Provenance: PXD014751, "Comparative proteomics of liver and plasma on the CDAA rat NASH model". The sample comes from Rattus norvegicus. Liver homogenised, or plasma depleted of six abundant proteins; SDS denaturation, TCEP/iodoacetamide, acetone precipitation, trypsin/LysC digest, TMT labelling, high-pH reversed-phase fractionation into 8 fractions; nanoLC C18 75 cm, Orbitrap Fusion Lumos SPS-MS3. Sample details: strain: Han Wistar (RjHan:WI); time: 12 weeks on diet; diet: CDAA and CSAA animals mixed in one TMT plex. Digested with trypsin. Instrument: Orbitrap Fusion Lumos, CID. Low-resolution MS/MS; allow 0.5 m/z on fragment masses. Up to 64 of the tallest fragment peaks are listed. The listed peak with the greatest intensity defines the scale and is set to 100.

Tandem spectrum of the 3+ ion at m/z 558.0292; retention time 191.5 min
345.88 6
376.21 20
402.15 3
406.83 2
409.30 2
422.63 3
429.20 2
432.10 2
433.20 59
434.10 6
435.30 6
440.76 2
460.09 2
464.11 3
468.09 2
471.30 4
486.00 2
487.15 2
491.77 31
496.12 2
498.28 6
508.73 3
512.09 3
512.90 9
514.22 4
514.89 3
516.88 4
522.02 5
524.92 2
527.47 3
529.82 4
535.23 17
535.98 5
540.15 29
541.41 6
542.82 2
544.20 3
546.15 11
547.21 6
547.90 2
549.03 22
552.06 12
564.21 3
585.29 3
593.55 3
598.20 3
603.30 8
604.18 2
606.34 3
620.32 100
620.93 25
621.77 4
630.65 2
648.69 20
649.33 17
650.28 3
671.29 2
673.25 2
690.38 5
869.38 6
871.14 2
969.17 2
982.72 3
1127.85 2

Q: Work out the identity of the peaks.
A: 376.21 [y(1)]; 402.15 [y(6)^2]; 433.20 [y(2)]; 434.10 [y(2) isotope]; 491.77 [b(8)^2]; 508.73 [y(9)^2]; 535.23 [b(9)^2]; 546.15 [y(3)]; 552.06 [precursor-18^3]; 585.29 [y(4)-18]; 603.30 [y(4)]; 604.18 [y(4) isotope]; 620.32 [b(11)^2]; 648.69 [b(12)^2]; 690.38 [y(5)]

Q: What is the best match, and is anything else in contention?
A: [TMT6plex]-ILVTGGVISGIGK[TMT6plex]
Estimated confidence: 0.99

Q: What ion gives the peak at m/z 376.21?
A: m/z 376.21 is y(1): the last residue (K), charge 1+.